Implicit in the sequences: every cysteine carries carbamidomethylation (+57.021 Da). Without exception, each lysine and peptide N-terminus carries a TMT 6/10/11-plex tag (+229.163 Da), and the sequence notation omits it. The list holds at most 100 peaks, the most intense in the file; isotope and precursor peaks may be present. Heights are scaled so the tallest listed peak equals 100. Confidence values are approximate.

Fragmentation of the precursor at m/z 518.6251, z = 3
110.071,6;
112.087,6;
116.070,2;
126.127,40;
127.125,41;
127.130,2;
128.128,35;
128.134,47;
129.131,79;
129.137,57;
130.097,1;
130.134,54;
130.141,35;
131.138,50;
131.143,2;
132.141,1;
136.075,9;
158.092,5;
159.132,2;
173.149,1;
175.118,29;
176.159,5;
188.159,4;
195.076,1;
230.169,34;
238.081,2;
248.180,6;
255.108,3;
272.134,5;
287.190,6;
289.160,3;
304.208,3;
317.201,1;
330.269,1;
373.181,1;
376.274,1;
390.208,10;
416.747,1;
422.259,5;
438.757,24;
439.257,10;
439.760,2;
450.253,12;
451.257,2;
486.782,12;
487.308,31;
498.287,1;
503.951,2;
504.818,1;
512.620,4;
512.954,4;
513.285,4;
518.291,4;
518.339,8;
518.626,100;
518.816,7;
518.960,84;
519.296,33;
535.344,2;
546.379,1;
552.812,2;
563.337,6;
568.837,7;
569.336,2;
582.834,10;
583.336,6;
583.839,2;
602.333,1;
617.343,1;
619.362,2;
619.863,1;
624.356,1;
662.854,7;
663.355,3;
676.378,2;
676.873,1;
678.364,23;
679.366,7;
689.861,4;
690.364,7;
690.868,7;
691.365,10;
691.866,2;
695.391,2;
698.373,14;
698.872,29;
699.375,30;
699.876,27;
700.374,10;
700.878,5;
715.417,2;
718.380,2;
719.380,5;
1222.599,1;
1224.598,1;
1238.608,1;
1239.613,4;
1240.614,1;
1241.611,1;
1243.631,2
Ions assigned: y1 +R (175.118), y2 +N (289.160), y3 +T (390.208), y5^2+ +KE (438.757), y7^2+ +LD (552.812), b1 +G (287.190), b2 +Y (450.253), b3 +L (563.337), b4 +D (678.364), b6^2+ +KE (582.834), y1-NH3 (158.092), y2-NH3 (272.134), y3-NH3 (373.181), b7-H2O^2+ (624.356), a2 (422.259), a3 (535.344), prec-H2O^3+ (512.620), prec-NH3^3+ (512.954), prec^3+ (518.626), int(DKE) (602.333), int(LDKE) (715.417), imm. R-NH3 (112.087), imm. Y (136.075), intact tag (230.169), tag reporter (126.127), tag reporter (127.125), tag reporter (127.130), tag reporter (128.128), tag reporter (128.134), tag reporter (129.131), tag reporter (129.137), tag reporter (130.134), tag reporter (130.141), tag reporter (131.138), tag reporter (131.143), tag reporter isotope (132.141), y5^2+ isotope (439.257), y5^2+ 2nd isotope (439.760), b2 isotope (451.257), prec-NH3^3+ isotope (513.285), prec^3+ isotope (518.960), prec^3+ 2nd isotope (519.296), b6^2+ isotope (583.336), b6^2+ 2nd isotope (583.839), b4 isotope (679.366)
Peptide call: GYLDKETNR
Confidence in the match: firm, 99%
PTMs: only the fixed ones
Chemical formula: C62[13C]8H114N16[15N]2O21
Calculated mass: 1552.8615 Da
Precursor error: -5.2 ppm
Observed mass: 1552.853 Da
Order not shown by the fragments: K5-E6

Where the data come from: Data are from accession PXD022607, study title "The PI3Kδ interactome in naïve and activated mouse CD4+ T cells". The material is from Mus musculus. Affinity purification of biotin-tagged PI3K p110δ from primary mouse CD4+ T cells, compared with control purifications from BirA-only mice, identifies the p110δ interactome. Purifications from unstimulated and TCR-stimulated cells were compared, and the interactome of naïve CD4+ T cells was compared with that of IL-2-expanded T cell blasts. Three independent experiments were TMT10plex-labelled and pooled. Sample conditions: material: CD4+ T cell blasts; extract: streptavidin affinity purification; mixed: p110δ-AviTag vs control pull-down, unstimulated vs TCR-stimulated. Protease used: trypsin. How were the spectra acquired? On Q Exactive Plus, using HCD.